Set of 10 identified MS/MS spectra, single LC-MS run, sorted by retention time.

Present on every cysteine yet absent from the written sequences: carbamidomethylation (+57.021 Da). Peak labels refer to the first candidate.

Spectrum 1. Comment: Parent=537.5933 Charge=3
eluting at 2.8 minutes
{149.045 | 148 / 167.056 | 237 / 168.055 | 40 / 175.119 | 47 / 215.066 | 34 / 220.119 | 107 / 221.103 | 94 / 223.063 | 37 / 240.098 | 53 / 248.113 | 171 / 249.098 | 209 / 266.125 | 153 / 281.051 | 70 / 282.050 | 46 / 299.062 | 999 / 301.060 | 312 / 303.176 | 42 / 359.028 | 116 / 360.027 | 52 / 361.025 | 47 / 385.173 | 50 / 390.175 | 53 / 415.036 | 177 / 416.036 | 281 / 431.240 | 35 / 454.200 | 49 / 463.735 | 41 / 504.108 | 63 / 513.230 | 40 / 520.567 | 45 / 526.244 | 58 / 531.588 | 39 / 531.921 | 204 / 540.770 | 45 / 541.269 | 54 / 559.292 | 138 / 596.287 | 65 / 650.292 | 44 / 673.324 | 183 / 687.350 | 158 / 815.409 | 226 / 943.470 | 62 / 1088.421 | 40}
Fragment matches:
175.119	y1
248.113	b2-H2O
249.098	b2-NH3
266.125	b2
303.176	y2
385.173	b3-H2O
390.175	b6-NH3++
431.240	y3
454.200	b7-NH3++
513.230	b4-H2O
531.588	prec-H2O+++
531.921	prec-NH3+++
540.770	y8++
541.269	y8++ 13C
559.292	y4
596.287	y9-NH3++
650.292	b5-H2O
673.324	y10++
687.350	y5
815.409	y6
943.470	y7
Peptide call: QHHQHQQQQQQR, probability 0.99

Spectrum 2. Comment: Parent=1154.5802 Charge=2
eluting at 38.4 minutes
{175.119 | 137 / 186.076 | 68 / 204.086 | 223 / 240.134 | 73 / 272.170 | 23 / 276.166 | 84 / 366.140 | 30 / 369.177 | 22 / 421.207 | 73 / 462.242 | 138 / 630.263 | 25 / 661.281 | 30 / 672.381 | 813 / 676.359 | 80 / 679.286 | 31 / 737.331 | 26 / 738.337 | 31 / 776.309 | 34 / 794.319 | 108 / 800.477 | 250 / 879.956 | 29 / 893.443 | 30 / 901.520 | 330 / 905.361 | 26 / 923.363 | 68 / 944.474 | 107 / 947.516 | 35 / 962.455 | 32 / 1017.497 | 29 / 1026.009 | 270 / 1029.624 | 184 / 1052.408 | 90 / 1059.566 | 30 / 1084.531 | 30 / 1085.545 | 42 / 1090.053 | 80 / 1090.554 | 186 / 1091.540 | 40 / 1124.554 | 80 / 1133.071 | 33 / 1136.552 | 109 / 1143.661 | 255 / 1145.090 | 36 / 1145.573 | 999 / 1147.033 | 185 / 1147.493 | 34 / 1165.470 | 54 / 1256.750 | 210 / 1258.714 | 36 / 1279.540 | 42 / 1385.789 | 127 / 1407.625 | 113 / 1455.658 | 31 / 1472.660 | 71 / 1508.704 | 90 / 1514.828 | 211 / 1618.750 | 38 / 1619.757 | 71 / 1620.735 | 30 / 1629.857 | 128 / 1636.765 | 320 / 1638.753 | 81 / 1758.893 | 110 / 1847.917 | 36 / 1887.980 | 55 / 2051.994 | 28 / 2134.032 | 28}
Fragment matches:
175.119	y1
240.134	b2-H2O
276.166	y2
421.207	b3
462.242	y3
661.281	b5-H2O
672.381	y5
679.286	b5
776.309	b6-H2O
794.319	b6
800.477	y6
879.956	y14++
901.520	y7
905.361	b7-H2O
923.363	b7
944.474	y15++
1017.497	y16-NH3++
1026.009	y16++
1029.624	y8
1052.408	b8
1090.053	y17++
1090.554	y17++ 13C
1143.661	y9
1145.573	prec-H2O++
1256.750	y10
1279.540	b10
1385.789	y11
1407.625	b11
1514.828	y12
1618.750	b13-H2O
1619.757	b13-NH3
1629.857	y13
1636.765	b13
1758.893	y14
2134.032	b17
Peptide call: EKYEEDEELNKTKPIWTR, probability 0.99

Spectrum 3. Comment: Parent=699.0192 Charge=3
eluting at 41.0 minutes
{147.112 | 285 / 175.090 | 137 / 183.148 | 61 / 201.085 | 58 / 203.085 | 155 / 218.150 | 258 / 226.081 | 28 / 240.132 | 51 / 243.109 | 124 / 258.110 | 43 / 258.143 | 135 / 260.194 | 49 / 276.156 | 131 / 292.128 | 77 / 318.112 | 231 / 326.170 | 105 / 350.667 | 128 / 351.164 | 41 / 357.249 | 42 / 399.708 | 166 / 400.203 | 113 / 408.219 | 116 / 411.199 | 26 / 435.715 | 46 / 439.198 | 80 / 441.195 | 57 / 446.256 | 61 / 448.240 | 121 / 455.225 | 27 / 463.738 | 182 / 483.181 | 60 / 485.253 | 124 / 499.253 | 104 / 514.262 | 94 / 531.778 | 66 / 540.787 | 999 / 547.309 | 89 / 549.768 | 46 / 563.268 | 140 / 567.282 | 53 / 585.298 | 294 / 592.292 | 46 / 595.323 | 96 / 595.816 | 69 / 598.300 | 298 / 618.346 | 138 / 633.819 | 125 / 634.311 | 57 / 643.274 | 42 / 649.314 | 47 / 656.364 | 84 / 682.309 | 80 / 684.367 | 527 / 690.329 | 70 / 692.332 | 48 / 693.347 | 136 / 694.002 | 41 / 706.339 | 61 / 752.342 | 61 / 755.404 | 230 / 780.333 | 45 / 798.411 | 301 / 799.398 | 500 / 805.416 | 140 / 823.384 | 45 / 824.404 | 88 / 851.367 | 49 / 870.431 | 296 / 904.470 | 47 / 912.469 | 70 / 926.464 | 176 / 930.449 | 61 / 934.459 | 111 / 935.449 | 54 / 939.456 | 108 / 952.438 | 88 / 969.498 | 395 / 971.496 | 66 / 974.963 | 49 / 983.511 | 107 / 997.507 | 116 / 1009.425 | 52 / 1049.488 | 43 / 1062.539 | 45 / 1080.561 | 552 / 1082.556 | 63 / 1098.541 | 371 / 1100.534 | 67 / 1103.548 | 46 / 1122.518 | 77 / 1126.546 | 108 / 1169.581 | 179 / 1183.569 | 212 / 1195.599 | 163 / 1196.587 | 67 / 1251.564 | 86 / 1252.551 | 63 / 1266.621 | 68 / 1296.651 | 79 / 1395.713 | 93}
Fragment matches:
147.112	y1
201.085	int(EA)
218.150	y2
243.109	int(NQ)
258.110	int(AEG)
350.667	y6++
399.708	b7++
400.203	y7++
448.240	y4
455.225	b8-NH3++
463.738	b8++
483.181	int(HDTE)
485.253	y9++
499.253	b9++
514.262	b4
549.768	y10++
563.268	y5
567.282	b5-H2O
585.298	b5
592.292	b11++
649.314	y12++
682.309	y6-H2O
684.367	b6
693.347	prec-NH3+++
706.339	y13++
798.411	b7
799.398	y7
824.404	b15++
912.469	y8
926.464	b8
930.449	b17-H2O++
939.456	b17++
969.498	y9
974.963	b18++
983.511	y18++
997.507	b9
1098.541	y10
1126.546	b10
1169.581	y11
1183.569	b11
1296.651	b12
1395.713	b13
Peptide call: ERVEAVNQAEGIVHDTEAK, probability 0.99

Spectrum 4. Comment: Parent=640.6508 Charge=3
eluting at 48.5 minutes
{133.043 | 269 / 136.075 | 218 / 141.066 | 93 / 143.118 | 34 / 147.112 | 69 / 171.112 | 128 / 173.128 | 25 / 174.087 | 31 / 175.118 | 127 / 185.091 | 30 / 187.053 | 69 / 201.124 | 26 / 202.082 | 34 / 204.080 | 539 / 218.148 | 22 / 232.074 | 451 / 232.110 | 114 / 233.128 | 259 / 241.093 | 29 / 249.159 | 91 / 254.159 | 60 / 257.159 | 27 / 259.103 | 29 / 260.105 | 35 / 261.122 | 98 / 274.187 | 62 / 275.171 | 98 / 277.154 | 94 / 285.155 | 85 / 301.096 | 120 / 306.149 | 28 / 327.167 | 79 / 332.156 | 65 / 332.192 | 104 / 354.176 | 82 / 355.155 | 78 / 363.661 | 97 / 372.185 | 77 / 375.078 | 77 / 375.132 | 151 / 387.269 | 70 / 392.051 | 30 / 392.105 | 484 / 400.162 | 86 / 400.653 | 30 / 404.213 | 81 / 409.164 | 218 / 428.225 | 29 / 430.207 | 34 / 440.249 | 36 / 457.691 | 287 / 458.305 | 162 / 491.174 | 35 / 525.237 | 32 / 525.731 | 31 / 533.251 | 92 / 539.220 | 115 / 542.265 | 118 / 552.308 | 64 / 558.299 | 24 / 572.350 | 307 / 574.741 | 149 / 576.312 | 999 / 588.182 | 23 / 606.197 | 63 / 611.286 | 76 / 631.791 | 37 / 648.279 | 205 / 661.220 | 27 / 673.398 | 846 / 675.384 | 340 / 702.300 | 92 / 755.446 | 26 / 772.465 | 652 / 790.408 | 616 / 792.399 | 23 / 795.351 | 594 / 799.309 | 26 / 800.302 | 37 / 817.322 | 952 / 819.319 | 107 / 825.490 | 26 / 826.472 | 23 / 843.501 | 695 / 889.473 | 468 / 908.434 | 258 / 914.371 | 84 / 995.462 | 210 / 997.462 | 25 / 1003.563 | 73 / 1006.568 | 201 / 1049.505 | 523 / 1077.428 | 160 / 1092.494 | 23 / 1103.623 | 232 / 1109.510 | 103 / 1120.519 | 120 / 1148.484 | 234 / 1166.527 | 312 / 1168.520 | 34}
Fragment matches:
133.043	imm. C(cam)
136.075	imm. Y
175.118	y1
254.159	b2
257.159	y2-NH3
274.187	y2
332.156	int(PYA)
387.269	y3
400.162	b7-H2O++
400.653	b7-NH3++
409.164	b7++
428.225	b4
457.691	b8++
458.305	y4
525.237	b5-NH3
539.220	b9++
542.265	b5
552.308	y10++
572.350	y5
574.741	b10++
661.220	int(PSSNCD)
673.398	y6
702.300	b6
755.446	y7-NH3
772.465	y7
799.309	b7-H2O
800.302	b7-NH3
817.322	b7
825.490	y8-H2O
826.472	y8-NH3
843.501	y8
914.371	b8
1006.568	y9
1077.428	b9
1103.623	y10
1148.484	b10
Peptide call: RPSSNCDPYAVTNALVR, probability 0.99
Likely co-fragmented peptide: CACVDVPFGGAK, 2+, precursor 640.79. Ions: y1 147.112, y2 218.148, b2 232.074, y3 275.171, y4 332.192, b3 392.105, b4 491.174, y6 576.312, b5 606.197, y7 675.384, y8 790.408, y9 889.473, y10 1049.505

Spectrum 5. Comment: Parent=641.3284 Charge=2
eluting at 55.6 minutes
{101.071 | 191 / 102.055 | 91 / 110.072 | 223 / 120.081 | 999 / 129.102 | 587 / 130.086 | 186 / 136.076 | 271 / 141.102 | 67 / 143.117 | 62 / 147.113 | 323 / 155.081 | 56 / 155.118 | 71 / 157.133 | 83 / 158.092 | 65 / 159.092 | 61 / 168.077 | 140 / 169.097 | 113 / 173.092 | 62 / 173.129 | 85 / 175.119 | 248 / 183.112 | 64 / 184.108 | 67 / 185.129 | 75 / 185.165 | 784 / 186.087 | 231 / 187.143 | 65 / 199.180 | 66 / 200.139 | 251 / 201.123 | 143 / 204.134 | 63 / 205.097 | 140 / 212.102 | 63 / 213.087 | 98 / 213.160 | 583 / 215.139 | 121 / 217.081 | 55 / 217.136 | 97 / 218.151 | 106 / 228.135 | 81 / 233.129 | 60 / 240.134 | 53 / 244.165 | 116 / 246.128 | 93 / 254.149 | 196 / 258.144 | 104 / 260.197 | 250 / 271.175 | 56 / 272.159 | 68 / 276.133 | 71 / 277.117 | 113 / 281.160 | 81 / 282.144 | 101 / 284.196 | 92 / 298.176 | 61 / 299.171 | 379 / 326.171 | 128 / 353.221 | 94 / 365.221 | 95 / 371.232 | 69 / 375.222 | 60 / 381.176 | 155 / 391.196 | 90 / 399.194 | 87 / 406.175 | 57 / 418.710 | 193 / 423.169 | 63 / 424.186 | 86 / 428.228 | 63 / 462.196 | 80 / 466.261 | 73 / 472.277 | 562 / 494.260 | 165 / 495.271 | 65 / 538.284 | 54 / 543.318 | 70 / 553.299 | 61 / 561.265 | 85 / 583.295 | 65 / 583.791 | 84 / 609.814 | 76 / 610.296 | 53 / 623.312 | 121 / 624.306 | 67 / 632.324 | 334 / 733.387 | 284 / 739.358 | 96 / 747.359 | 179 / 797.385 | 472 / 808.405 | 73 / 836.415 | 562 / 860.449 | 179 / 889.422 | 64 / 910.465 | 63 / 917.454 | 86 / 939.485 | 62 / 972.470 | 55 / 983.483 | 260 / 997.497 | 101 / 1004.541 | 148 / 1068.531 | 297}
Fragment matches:
101.071	a1
102.055	imm. E
120.081	imm. F
129.102	y1-H2O
130.086	y1-NH3
136.076	imm. Y
147.113	y1
158.092	a2
168.077	b2-H2O
186.087	b2
258.144	y2-H2O
271.175	a3
281.160	b3-H2O
282.144	b3-NH3
299.171	b3
375.222	y3
418.710	y7++
428.228	b4-H2O
462.196	int(PSNY)
538.284	y4
561.265	int(PSNYV)
632.324	prec-H2O++
739.358	y6
836.415	y7
889.422	b8-H2O
983.483	y8
Peptide call: QGIFPSNYVEK, probability 0.99
Likely co-fragmented peptide: VLASLPM[Oxidation]TGTFK, 2+, precursor 640.85. Ions: b2 213.160, b3 284.196, y5 553.299, y7 797.385, y8 910.465, y9 997.497, y10 1068.531

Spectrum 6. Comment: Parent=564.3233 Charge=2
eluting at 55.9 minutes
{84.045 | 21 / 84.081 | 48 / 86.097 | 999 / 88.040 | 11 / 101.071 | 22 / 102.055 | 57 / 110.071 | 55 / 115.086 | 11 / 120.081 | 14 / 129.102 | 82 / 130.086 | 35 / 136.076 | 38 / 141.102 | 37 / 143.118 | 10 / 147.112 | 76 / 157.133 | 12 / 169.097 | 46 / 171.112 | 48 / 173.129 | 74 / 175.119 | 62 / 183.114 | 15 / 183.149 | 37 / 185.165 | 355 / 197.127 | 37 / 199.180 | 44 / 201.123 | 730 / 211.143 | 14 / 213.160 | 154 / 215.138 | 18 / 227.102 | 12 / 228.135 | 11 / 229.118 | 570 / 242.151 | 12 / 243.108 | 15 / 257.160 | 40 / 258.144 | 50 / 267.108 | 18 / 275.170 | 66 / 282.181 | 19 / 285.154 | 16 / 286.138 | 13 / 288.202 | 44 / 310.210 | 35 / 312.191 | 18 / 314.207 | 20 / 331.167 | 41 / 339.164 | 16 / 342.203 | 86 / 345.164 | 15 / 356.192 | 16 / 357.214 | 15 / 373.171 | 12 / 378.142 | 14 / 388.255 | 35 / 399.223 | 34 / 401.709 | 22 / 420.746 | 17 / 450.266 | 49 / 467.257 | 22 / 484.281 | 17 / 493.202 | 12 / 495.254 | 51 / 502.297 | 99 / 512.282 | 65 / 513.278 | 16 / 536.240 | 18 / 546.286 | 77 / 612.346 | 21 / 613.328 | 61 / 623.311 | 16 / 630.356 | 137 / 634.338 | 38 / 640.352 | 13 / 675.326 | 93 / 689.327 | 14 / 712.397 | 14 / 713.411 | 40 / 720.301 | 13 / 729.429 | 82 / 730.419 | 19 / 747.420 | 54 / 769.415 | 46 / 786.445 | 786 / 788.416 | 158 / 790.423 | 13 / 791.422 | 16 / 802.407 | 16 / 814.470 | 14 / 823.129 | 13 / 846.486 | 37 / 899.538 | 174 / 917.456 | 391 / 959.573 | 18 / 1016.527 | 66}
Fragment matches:
84.045	imm. Q-NH3
84.081	imm. K-NH3
86.097	imm. L/I
88.040	a1
101.071	imm. Q
129.102	y1-H2O
130.086	y1-NH3
143.118	int(IG-CO)
147.112	y1
171.112	int(IG)
201.123	a2
228.135	int(VQ)
229.118	b2
242.151	int(LQ)
243.108	int(QN)
257.160	y2-H2O
258.144	y2-NH3
275.170	y2
285.154	int(GVQ)
314.207	a3
342.203	b3
356.192	int(QNL)
388.255	y3
399.223	b4
450.266	y8++
502.297	y4
613.328	y5-NH3
630.356	y5
712.397	y6-NH3
729.429	y6
769.415	y7-NH3
786.445	y7
899.538	y8
Peptide call: DLIGVQNLQK, probability 0.99
Likely co-fragmented peptide: IVELEEELR, 2+, precursor 565.31. Ions: y1 175.119, b2 213.160, y2 288.202, y4 546.286, y5 675.326, y6 788.416, y7 917.456, y8 1016.527

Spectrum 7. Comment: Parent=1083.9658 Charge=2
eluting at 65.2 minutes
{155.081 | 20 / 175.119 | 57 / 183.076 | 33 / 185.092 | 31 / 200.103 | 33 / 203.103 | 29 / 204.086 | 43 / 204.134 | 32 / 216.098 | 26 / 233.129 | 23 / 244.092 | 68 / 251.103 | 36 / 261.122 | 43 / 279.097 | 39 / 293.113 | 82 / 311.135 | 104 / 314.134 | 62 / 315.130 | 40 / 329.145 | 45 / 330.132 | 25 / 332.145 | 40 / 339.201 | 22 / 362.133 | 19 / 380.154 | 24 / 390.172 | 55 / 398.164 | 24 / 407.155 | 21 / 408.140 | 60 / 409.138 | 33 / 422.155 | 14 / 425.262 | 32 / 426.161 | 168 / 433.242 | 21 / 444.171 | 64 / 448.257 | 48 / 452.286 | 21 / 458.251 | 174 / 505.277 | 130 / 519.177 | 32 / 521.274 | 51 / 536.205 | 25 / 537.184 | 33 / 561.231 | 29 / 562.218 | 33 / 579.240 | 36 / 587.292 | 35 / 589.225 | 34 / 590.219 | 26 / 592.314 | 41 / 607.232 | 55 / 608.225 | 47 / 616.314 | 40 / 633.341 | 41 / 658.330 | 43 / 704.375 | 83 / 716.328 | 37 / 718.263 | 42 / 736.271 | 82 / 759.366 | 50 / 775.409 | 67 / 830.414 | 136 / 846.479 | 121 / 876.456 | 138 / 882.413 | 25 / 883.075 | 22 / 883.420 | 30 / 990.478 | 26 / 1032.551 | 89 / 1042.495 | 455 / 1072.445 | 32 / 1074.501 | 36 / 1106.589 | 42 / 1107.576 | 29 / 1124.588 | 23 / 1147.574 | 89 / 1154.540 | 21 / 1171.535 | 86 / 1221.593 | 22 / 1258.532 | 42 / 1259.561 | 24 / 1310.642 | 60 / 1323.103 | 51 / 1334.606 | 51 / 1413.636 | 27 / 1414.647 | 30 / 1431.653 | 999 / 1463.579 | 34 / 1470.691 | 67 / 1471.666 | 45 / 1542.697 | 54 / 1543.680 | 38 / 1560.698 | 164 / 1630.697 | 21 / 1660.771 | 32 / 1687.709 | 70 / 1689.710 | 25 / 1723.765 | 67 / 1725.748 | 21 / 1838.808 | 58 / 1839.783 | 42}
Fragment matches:
175.119	y1
183.076	b2-H2O
200.103	int(AQ)
216.098	int(QD-CO)
233.129	int(PY-CO)
244.092	int(QD)
251.103	int(DY-CO)
261.122	int(PY)
279.097	int(DY)
293.113	int(YE)
311.135	b3-H2O
315.130	int(AQD)
329.145	b3
407.155	int(QDY)
408.140	int(DYE)
426.161	b4-H2O
444.171	b4
458.251	y3
579.240	a5
587.292	y4
589.225	b5-H2O
607.232	b5
658.330	y5
716.328	y12++
718.263	b6-H2O
736.271	b6
830.414	y7
1042.495	y9
1171.535	y10
1334.606	y11
1413.636	y12-H2O
1414.647	y12-H2O 13C
1431.653	y12
1542.697	y13-H2O
1543.680	y13-NH3
1560.698	y13
1723.765	y14
Peptide call: EAQDYEPYEPDATAEPWR, probability 0.99

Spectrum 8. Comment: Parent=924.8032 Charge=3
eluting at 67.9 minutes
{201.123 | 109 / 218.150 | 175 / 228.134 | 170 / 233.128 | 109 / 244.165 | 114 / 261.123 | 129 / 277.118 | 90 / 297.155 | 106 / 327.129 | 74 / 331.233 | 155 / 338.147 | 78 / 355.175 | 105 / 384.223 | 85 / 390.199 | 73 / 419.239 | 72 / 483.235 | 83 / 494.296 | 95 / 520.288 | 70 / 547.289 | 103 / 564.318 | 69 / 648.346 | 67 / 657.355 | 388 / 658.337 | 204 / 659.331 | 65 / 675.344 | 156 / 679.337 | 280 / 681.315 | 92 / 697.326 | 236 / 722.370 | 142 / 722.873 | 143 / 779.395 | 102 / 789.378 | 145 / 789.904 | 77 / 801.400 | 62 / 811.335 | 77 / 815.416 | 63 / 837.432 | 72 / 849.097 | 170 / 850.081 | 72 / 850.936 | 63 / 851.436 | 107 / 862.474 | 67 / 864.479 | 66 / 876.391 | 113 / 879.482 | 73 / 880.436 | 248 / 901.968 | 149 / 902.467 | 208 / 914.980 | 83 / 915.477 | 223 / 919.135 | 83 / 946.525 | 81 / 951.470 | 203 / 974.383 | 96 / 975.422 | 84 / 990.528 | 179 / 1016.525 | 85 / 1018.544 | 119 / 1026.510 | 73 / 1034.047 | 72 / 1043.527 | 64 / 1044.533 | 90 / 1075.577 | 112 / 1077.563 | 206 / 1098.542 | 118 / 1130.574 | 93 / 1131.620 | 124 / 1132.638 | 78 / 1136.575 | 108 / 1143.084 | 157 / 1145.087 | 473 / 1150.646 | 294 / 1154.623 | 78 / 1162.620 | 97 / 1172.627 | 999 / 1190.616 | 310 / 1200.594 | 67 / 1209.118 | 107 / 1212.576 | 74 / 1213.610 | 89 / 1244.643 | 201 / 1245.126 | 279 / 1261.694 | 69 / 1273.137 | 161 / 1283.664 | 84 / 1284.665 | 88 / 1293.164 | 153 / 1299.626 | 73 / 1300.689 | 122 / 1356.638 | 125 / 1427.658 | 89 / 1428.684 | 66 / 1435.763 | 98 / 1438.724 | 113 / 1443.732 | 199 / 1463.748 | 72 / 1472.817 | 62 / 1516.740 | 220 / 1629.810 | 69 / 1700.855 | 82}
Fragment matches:
201.123	y2-NH3
218.150	y2
228.134	b2
849.097	y22+++
919.135	prec-NH3+++
990.528	y17++
1018.544	y9
1034.047	y18++
1077.563	y19++
1131.620	y10
1143.084	y20++
1273.137	y22++
1472.817	y13
Peptide call: INPYMSSPCHIEVILTEKEDVVAK, probability 0.90

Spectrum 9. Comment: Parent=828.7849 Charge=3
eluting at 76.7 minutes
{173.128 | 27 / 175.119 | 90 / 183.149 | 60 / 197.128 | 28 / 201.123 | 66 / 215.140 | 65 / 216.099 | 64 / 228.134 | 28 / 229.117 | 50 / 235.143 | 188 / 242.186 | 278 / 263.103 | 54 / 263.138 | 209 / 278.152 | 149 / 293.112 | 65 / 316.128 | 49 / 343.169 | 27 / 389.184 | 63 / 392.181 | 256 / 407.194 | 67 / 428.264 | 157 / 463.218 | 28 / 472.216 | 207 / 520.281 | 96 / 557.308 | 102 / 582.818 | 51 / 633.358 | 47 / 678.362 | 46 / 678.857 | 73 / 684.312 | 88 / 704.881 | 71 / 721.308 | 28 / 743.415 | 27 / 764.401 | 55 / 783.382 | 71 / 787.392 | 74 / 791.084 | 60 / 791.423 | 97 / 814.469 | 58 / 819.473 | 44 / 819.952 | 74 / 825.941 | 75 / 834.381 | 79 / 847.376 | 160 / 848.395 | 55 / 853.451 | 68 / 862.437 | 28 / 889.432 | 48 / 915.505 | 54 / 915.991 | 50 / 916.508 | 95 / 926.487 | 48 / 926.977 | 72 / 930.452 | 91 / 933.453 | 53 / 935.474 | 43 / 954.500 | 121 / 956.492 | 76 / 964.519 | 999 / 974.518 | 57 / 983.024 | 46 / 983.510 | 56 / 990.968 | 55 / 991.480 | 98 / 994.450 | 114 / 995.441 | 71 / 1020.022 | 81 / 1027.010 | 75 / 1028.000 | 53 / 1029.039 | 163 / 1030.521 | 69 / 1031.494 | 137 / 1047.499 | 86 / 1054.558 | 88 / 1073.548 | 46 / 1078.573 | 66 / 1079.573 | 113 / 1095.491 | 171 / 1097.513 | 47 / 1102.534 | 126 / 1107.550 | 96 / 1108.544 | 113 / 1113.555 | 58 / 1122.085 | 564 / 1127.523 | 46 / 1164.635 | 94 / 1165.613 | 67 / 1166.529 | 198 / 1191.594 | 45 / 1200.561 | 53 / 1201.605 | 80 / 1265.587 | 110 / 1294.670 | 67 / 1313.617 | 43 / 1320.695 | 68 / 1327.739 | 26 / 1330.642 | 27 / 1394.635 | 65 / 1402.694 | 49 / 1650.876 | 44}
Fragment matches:
242.186	b2
278.152	y2
389.184	y3-H2O
407.194	y3
428.264	b3
520.281	y4
557.308	b4
582.818	y10++
633.358	y5
791.084	y21+++
791.423	y21+++ 13C
853.451	y7
915.991	y17++
926.487	b17++
954.500	y8
964.519	y18++
974.518	b18-NH3++
983.024	b18++
1020.022	y19-H2O++
1029.039	y19++
1113.555	y20-NH3++
1122.085	y20++
1164.635	y10
1320.695	b12
Peptide call: LKWEPPIRDGGAPITGYIIEMK, probability 0.99

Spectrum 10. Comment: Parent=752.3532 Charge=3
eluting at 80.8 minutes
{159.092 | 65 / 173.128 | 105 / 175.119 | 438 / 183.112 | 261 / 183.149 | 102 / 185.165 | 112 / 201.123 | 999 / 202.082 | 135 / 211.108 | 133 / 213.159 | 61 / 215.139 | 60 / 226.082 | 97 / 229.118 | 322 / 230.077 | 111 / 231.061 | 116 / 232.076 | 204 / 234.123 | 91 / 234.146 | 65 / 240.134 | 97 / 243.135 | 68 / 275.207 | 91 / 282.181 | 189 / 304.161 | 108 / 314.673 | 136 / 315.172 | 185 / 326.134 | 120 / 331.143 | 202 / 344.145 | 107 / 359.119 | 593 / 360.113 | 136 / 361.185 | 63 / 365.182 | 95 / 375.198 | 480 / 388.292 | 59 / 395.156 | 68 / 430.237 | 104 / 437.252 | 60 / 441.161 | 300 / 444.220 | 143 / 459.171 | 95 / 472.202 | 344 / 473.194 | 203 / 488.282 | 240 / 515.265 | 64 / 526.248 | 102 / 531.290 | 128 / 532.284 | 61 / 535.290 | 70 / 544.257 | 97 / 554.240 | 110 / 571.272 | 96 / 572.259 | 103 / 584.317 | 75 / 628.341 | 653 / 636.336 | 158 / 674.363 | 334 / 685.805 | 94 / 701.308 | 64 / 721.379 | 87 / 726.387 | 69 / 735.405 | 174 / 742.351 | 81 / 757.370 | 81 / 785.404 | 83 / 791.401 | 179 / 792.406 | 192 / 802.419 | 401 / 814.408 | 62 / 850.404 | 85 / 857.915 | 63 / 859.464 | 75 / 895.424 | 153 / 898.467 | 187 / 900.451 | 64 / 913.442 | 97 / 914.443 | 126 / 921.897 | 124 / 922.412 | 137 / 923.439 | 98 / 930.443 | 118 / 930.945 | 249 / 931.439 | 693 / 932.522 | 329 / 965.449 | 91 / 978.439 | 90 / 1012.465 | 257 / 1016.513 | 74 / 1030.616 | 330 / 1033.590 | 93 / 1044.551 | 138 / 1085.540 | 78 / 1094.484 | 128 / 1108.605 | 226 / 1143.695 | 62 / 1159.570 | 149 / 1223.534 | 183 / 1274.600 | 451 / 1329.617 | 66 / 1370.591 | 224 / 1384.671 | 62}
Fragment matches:
173.128	a2
175.119	y1
183.112	b2-H2O
201.123	b2
282.181	b3-H2O
437.252	y3
584.317	y4
685.805	y10++
721.379	y5
742.351	y11++
921.897	y14++
965.449	y7
978.439	y15++
1094.484	y8
1223.534	y9
1370.591	y10
Peptide call: LSVIDDELFEEDEHFYVR, probability 0.99
Likely co-fragmented peptide: EVDDLEQWIAER, 2+, precursor 751.86. Ions: b2 229.118, y2 304.161, b3 344.145, y3 375.198, b4 459.171, y4 488.282, b5 572.259, y5 674.363, y6 802.419, y8 1044.551, y9 1159.570, y10 1274.600

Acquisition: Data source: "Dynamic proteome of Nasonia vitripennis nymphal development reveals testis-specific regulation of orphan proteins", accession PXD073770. The biological material was derived from Nasonia vitripennis. Proteomic profiling of heads, legs and testes of Nasonia vitripennis males across four successive pupal stages (white, red-eyed white, bicolor, black nymph), with a focus on testis differentiation. Each tissue and stage was sampled as three independent pools of 64 wasps. The digesting enzyme was trypsin. For these measurements the instrument was Q Exactive HF.